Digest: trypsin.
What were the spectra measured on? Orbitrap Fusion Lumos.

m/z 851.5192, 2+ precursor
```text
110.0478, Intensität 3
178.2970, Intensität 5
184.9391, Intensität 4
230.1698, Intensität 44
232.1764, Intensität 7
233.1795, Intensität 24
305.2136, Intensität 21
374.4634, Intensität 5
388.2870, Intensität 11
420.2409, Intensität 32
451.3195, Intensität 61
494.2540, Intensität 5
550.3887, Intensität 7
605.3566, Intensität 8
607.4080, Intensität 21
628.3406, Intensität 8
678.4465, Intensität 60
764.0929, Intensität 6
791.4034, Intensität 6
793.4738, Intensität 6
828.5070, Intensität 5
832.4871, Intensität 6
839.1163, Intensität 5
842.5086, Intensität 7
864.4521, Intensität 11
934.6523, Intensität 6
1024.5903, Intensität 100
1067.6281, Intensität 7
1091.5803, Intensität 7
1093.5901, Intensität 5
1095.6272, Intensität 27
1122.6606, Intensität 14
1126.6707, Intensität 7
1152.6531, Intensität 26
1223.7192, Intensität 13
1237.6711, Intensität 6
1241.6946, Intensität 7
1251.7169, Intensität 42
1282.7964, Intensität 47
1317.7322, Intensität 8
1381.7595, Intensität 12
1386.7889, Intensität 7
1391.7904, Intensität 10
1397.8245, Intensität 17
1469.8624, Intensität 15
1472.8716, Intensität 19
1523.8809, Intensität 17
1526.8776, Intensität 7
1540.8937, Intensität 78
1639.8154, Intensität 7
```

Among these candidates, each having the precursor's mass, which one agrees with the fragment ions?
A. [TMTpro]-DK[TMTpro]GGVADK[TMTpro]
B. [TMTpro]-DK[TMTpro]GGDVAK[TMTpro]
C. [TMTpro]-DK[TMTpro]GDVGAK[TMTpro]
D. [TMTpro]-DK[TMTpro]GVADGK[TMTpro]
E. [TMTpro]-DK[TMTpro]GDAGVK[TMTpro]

Best fit: E
How many b and y ions match? 5 for A, 5 for B, 7 for C, 5 for D and 11 for E.

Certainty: 99%
Assigned peaks: 305.2136: cleaved tag, 420.2409: b1, 451.3195: y1, 550.3887: y2, 605.3566: int K[TMTpro]GD, 607.4080: y3, 678.4465: y4, 793.4738: y5, 832.4871: y6-H2O, 842.5086: precursor-H2O 2+, 1024.5903: b4, 1067.6281: a5, 1095.6272: b5, 1152.6531: b6, 1223.7192: a7, 1251.7169: b7, 1282.7964: y7